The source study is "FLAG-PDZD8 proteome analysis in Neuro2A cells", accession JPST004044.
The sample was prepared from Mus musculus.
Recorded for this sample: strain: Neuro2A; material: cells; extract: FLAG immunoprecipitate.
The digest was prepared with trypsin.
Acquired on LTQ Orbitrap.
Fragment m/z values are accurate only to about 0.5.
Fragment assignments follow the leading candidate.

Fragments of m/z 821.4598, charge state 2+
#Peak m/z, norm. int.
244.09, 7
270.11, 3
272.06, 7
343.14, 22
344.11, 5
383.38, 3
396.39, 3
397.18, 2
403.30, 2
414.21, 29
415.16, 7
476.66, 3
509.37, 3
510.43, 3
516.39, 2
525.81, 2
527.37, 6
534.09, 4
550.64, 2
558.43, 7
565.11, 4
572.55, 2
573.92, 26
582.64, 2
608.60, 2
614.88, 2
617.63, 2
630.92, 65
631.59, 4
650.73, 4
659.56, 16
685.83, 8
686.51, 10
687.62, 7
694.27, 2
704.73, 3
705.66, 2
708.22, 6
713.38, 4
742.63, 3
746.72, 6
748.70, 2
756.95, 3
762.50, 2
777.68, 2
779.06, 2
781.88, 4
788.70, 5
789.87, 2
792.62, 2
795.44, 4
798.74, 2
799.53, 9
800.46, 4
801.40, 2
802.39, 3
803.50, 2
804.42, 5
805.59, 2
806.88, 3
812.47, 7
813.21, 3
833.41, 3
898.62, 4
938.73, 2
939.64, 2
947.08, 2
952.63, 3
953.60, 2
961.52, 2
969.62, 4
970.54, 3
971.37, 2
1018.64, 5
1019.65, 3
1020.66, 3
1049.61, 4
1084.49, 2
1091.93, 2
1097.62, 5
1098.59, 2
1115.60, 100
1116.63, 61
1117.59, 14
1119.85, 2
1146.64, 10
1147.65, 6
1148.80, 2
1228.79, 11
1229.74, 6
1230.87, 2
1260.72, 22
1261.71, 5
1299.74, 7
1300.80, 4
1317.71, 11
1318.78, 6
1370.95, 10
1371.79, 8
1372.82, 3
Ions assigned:
244.09,a2
272.06,b2
343.14,b3
403.30,y4
414.21,b4
415.16,b4 isotope
509.37,b5-H2O
516.39,y5
527.37,b5
833.41,y8
1018.64,y10
1019.65,y10 isotope
1097.62,y11-H2O
1115.60,y11
1116.63,y11 isotope
1228.79,y12
1229.74,y12 isotope
1299.74,y13
1300.80,y13 isotope
1370.95,y14
1371.79,y14 isotope
Top candidate: [+57.0215]-TIAALPGKESTLGQAK (confidence 0.85)
Modifications: carbamidomethylation on the N-terminus; Elemental formula: C71H124N20O24; Monoisotopic mass: 1640.9097 Da; Precursor mass error: -2.9 ppm; Matched intensity: 43%; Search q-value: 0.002; Source protein: Protein deacetylase HDAC6 (Hdac6, Q9Z2V5); Measured neutral mass: 1640.905 Da; Residues whose order the peaks leave open: T1-I2, G7-K8, E9-T11, G13-K16